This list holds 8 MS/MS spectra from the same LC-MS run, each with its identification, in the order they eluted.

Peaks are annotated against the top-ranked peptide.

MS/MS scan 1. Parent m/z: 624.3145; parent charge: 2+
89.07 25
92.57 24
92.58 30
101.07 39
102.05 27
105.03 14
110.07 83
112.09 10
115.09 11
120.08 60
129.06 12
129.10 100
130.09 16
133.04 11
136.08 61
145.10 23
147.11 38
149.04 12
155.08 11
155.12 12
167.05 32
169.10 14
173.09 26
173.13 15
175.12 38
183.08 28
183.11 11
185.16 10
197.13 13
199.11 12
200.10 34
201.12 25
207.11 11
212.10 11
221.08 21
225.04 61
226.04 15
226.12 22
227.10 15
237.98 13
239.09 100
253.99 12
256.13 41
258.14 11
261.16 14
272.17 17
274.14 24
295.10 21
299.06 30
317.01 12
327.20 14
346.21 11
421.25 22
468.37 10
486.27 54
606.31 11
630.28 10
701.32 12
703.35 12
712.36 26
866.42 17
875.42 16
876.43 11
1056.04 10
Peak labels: y1 (147.11); y2 (261.16); y4 (486.27); y6 (712.36); y7 (875.42); b2 (173.09); b3 (274.14); y1-H2O (129.10); y1-NH3 (130.09); b2-H2O (155.08); b3-H2O (256.13); a2 (145.10); imm. Q (101.07); imm. E (102.05); imm. Y (136.08)
Candidate: TATVYPEPQNK
Estimated confidence: 99%
Mods: none
Theoretical neutral mass: 1246.6194 Da
Error: -3.9 ppm
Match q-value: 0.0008

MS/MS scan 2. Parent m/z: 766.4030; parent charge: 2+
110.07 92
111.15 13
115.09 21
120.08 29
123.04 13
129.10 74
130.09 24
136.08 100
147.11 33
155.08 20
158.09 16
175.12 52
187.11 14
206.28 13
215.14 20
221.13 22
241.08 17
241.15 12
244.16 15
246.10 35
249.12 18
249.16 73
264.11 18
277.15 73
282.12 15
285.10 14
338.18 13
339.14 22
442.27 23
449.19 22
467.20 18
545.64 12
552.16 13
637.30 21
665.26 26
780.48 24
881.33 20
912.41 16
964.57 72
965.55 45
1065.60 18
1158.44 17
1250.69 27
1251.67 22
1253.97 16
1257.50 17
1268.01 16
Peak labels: y1 (175.12); y4 (442.27); y8 (780.48); y10 (964.57); y11 (1065.60); y13 (1250.69); b3 (282.12); b4 (339.14); b5 (467.20); y1-NH3 (158.09); b3-H2O (264.11); b5-H2O (449.19); imm. H (110.07)
Candidate: GSHGQTPSPGALPLGR
Estimated confidence: 90%
Mods: none
Theoretical neutral mass: 1530.7903 Da
Error: +0.8 ppm
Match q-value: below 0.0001

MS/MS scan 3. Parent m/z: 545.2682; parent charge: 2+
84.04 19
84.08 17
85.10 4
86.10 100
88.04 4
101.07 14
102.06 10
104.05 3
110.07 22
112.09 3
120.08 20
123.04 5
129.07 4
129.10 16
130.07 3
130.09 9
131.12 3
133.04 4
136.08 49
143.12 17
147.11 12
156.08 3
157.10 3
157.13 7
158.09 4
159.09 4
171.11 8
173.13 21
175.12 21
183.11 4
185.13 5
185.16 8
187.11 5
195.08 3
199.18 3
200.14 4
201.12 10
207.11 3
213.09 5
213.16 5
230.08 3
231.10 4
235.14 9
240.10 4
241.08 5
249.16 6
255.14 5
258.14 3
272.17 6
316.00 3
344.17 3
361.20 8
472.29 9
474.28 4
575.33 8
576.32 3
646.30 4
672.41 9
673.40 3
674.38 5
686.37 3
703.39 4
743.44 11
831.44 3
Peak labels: y1 (175.12); y2 (361.20); y3 (474.28); y4 (575.33); y5 (703.39); y6 (831.44); y1-NH3 (158.09); y2-NH3 (344.17); y5-NH3 (686.37); b2-H2O (241.08); a1 (102.06); a2 (231.10); imm. E-H2O (84.04); imm. L/I (86.10); imm. Q (101.07); imm. R-NH3 (112.09); imm. W (159.09)
Candidate: EEQQTIWR
Estimated confidence: 99%
Mods: none
Theoretical neutral mass: 1088.5251 Da
Error: -3.0 ppm
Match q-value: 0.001

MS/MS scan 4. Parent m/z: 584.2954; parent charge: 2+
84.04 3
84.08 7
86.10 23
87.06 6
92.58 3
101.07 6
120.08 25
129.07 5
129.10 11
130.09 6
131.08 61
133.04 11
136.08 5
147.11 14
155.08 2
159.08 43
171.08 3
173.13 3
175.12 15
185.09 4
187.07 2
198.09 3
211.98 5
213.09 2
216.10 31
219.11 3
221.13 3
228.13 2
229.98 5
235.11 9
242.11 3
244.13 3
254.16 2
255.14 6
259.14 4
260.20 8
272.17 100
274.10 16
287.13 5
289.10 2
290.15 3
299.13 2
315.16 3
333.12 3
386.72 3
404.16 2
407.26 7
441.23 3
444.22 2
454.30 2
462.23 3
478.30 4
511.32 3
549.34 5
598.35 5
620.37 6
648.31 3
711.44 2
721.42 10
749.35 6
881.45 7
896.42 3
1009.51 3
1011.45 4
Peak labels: y1 (147.11); y2 (260.20); y3 (407.26); y4 (478.30); y5 (549.34); y6 (620.37); y7 (721.42); y8 (881.45); y8 2+ (441.23); y10 (1009.51); b2 (159.08); b3 (216.10); b4 (287.13); y1-H2O (129.10); y1-NH3 (130.09); b3-H2O (198.09); a2 (131.08); a4 (259.14); internal AG-CO (101.07); internal AG (129.07); internal AF (219.11); internal TAA (244.13); internal GAC[Carbamidomethyl] (289.10); internal AAF (290.15); internal TAAA (315.16); internal AC[Carbamidomethyl]T (333.12); internal AC[Carbamidomethyl]TA (404.16); imm. K-NH3 (84.08); imm. L/I (86.10); imm. F (120.08); imm. C(cam) (133.04)
Candidate: SAGAC[Carbamidomethyl]TAAAFLK
Estimated confidence: 99%
Mods: carbamidomethylation on C5
Theoretical neutral mass: 1166.5754 Da
Error: +0.7 ppm
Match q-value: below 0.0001
Probably co-isolated: SADFTNFDPR, charge 2, m/z 585.26; its peaks: y1 (175.12); y2 (272.17); b3 (274.10); y5 (648.31); y6 (749.35); y7 (896.42); y8 (1011.45)

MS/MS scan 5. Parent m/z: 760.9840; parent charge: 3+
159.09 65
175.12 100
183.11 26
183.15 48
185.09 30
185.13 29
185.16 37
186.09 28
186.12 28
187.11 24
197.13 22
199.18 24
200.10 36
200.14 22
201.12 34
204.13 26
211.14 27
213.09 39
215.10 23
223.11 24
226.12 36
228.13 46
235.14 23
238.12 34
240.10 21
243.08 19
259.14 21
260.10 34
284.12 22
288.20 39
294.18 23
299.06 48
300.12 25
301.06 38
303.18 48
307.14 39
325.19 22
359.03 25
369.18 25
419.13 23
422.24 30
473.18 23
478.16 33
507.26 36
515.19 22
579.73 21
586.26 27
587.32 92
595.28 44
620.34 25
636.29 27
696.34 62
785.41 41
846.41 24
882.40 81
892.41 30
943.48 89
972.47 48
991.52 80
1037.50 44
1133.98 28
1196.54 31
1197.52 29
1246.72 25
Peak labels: y1 (175.12); y2 (303.18); y4 (595.28); y5 (696.34); y6 (882.40); y9 (1196.54); b4 (478.16); b2-CH4SO (185.09); imm. W (159.09)
Candidate: TM[Oxidation]NDLEDSYGQEWTYEQR
Estimated confidence: 90%
Mods: oxidation on M2
Theoretical neutral mass: 2279.9277 Da
Error: +1.1 ppm
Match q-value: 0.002

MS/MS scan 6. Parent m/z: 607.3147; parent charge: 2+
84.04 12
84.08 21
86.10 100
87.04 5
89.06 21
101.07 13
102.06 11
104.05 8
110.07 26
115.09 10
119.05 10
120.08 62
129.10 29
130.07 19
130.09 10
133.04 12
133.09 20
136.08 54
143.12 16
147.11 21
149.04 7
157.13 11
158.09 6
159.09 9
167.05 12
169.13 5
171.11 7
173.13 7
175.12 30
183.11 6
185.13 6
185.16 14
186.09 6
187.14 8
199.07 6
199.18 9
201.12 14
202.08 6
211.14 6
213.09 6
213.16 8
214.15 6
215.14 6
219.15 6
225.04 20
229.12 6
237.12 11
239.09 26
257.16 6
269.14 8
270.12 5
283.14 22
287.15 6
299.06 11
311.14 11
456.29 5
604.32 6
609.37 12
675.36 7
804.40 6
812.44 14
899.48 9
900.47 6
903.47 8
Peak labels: y1 (175.12); y4 (456.29); y7 (812.44); y8 (899.48); y1-NH3 (158.09); a1 (101.07); a2 (287.15); imm. Q-NH3 (84.04); imm. L/I (86.10); imm. C(cam) (133.04); imm. W (159.09)
Candidate: QWSPC[Carbamidomethyl]VAPLR
Estimated confidence: 90%
Mods: carbamidomethylation on C5
Theoretical neutral mass: 1212.6074 Da
Error: +6.2 ppm
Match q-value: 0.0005

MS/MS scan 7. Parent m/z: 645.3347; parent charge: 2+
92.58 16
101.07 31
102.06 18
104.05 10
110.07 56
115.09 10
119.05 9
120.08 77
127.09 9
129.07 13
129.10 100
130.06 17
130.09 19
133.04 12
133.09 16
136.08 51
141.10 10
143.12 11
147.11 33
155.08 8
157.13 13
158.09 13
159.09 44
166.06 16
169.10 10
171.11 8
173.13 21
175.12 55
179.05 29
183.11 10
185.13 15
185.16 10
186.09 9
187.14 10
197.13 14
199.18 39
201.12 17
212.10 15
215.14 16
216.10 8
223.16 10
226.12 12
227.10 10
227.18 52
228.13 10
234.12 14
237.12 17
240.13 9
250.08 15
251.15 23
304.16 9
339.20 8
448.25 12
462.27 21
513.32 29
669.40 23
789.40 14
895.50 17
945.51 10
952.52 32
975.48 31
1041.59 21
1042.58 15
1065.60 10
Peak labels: y1 (175.12); y2 (304.16); y7 (789.40); y8 (975.48); y1-NH3 (158.09); imm. E (102.06); imm. W (159.09)
Candidate: KWWSAVVEER
Estimated confidence: 90%
Mods: none
Theoretical neutral mass: 1288.6564 Da
Error: -1.2 ppm
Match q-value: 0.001

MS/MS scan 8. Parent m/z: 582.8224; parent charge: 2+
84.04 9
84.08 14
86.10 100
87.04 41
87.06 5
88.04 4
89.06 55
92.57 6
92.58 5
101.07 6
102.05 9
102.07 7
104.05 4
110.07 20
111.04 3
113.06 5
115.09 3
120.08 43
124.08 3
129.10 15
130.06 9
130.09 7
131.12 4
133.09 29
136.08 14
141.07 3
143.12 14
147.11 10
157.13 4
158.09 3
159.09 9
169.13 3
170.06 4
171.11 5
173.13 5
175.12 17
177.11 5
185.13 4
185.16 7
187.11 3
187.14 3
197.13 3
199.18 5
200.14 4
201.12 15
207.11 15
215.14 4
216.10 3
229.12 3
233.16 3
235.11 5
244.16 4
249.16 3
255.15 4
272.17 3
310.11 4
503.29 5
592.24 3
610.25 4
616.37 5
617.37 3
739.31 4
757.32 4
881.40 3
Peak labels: y1 (175.12); y4 (503.29); y5 (616.37); b2 (235.11); y1-NH3 (158.09); a2 (207.11); imm. L/I (86.10); imm. N (87.06); imm. F (120.08)
Candidate: SFSNLITNLR
Estimated confidence: 90%
Mods: none
Theoretical neutral mass: 1163.6299 Da
Error: +0.3 ppm
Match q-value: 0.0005

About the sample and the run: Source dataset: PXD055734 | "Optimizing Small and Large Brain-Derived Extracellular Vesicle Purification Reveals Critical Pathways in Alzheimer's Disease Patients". The sample under study is from Homo sapiens. Extracellular vesicles were isolated from post-mortem prefrontal cortex of Alzheimer's disease patients and non-demented controls (pools of four donors each) and separated into enriched-small and enriched-large vesicle fractions. Two enzymatic brain dissociation protocols (papain versus collagenase) were compared for vesicle integrity, and label-free proteomics characterised disease- and size-specific protein content. Sample details: material: brain-derived extracellular vesicles (prefrontal cortex, post-mortem); clinical group: Alzheimer's disease; extract: enriched-large extracellular vesicles; brain dissociation enzyme: collagenase. Digestion was done with trypsin. Fragment spectra were generated by HCD and measured on Q Exactive.